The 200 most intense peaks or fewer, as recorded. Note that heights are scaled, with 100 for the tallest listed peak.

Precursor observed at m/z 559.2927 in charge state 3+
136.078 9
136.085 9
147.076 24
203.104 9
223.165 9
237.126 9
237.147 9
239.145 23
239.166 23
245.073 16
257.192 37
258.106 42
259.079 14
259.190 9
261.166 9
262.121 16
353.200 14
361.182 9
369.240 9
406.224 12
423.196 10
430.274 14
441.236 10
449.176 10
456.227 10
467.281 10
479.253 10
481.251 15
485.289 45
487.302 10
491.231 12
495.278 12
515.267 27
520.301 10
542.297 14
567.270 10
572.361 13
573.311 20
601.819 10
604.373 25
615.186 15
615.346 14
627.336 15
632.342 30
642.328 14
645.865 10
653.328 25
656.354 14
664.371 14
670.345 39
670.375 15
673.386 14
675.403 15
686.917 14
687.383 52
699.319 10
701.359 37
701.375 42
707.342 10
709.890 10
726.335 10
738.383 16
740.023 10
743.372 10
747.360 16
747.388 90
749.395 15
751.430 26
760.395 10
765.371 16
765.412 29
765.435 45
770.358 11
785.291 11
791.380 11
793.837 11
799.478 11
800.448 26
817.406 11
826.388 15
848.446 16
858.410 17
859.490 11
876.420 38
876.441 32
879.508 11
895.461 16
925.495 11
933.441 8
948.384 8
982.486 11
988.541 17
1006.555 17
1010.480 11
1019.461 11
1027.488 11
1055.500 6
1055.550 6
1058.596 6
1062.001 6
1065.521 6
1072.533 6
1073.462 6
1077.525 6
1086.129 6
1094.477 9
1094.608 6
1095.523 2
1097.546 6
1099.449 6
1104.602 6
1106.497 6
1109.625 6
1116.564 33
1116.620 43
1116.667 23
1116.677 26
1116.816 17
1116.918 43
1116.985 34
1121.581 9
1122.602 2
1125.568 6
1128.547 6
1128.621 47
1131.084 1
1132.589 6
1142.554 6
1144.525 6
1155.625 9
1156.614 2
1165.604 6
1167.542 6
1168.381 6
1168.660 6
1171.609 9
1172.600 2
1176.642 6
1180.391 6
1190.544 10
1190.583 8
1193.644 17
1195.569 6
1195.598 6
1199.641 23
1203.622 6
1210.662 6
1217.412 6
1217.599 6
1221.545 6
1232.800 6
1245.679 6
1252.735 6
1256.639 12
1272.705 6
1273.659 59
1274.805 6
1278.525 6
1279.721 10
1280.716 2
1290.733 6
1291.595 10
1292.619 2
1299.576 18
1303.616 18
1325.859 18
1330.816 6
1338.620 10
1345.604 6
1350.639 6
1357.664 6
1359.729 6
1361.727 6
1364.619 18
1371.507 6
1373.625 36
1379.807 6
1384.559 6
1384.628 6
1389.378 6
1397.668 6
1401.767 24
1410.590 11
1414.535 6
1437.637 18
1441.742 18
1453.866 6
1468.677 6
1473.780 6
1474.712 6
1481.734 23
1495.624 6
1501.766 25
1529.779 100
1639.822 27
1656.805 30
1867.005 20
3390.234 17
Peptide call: TRGLGFDEIRQQQQ
Posterior probability: 99%
Molecular formula: C70H114N24O24; Precursor error: +7.4 ppm; Matched intensity: 25%; Protein: Syntaxin-8 (STX8, Q9UNK0); Protein positions: 132-145; Protein's organism: Homo sapiens; Precursor neutral mass: 1674.856 Da; Order not fixed by the main ion series: T1-G3, L4-G5, I9-R10
Peak identities:
* 147.076 = y1+
* 258.106 = y2-NH3+
* 456.227 = y7-H2O++
* 467.281 = b5-H2O+
* 485.289 = b5+
* 573.311 = b10++
* 615.346 = b6-NH3+
* 632.342 = b6+
* 670.345 = y5-NH3+
* 701.359 = b12++
* 747.388 = b7+
* 765.412 = b13++
* 800.448 = y6+
* 858.410 = b8-H2O+
* 876.420 = b8+
* 1027.488 = y8-NH3+
* 1128.621 = b10-NH3+
* 1245.679 = a11+
* 1256.639 = b11-NH3+
* 1273.659 = b11+
* 1361.727 = y11+
* 1401.767 = b12+
* 1529.779 = b13+

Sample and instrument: Biological source: Homo sapiens. No digest: the peptides were measured without adding a protease. Mass spectrometer: TripleTOF 5600.